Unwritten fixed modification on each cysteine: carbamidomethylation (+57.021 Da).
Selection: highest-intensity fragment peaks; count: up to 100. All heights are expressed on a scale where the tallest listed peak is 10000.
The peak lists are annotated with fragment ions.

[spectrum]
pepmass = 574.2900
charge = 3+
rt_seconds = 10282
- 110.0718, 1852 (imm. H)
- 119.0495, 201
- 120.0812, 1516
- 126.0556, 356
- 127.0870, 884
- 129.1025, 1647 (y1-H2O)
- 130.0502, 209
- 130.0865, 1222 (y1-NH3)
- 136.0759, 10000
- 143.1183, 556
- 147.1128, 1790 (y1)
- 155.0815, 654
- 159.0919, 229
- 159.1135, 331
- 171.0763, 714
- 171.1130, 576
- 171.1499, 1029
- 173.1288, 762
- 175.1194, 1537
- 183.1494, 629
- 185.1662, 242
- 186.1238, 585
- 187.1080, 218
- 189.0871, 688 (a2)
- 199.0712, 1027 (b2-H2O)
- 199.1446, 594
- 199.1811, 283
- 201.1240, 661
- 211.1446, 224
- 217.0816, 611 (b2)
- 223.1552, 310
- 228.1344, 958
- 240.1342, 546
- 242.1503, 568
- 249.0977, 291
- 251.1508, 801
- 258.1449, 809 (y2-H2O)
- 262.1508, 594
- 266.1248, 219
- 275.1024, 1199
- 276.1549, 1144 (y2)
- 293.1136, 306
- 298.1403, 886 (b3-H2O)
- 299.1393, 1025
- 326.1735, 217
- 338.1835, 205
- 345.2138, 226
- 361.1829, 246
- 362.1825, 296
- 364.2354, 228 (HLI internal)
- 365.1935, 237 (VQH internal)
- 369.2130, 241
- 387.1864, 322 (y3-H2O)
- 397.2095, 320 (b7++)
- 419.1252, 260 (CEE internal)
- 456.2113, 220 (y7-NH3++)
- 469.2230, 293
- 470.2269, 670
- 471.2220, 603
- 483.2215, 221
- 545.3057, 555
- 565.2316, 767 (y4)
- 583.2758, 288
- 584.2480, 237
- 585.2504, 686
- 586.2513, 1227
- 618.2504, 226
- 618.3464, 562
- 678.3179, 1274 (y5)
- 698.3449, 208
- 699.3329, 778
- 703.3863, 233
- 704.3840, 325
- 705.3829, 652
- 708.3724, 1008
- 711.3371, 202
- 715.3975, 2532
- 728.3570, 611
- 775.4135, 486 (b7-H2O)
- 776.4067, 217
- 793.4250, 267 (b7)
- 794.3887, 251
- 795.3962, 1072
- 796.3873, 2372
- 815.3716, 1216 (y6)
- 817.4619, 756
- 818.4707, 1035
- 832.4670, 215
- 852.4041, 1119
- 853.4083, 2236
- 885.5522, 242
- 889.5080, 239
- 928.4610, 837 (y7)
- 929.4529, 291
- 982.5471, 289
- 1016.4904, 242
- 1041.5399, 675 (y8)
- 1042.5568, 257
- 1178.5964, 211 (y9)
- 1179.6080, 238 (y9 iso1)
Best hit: ESVVQHLIHLCEEK, probability 0.90
Mods: only the fixed ones
Chemical formula: C74H121N21O24S
Theoretical neutral mass: 1719.8614 Da
Intensity explained: 26%
Observed mass: 1719.848 Da

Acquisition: Species of origin: Homo sapiens. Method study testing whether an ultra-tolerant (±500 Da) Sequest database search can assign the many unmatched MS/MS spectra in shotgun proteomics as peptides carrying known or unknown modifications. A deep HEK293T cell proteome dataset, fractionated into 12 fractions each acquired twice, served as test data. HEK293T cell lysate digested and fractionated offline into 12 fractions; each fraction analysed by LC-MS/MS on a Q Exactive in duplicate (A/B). Recorded for this sample: strain: HEK293T; material: cells; method: Q Exactive, data-dependent MS/MS. Proteins were subjected to digestion with trypsin. Peptides were fragmented with HCD.